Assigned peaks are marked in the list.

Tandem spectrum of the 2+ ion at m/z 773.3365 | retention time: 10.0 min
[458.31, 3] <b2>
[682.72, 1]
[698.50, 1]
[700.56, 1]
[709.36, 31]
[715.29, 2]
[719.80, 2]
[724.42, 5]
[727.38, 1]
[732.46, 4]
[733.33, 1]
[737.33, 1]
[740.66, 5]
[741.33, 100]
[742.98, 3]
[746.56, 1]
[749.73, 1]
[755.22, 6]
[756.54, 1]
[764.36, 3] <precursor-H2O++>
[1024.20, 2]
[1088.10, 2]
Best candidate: (tmt)-IDM(ox)SSNNGC(cam)M(ox)R - 60%

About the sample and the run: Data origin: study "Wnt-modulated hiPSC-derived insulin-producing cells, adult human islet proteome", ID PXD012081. Sampled organism(s): Homo sapiens. Sample details: run type: fraction series; material: hiPSC-derived pancreatic endocrine cells and adult pancreatic islets (mixed in TMT pool); extract: basic pH reversed-phase peptide fraction. Cleaved with trypsin. Acquisition: CID on Orbitrap Fusion. Fragment masses are of low resolution, good to about 0.5 m/z.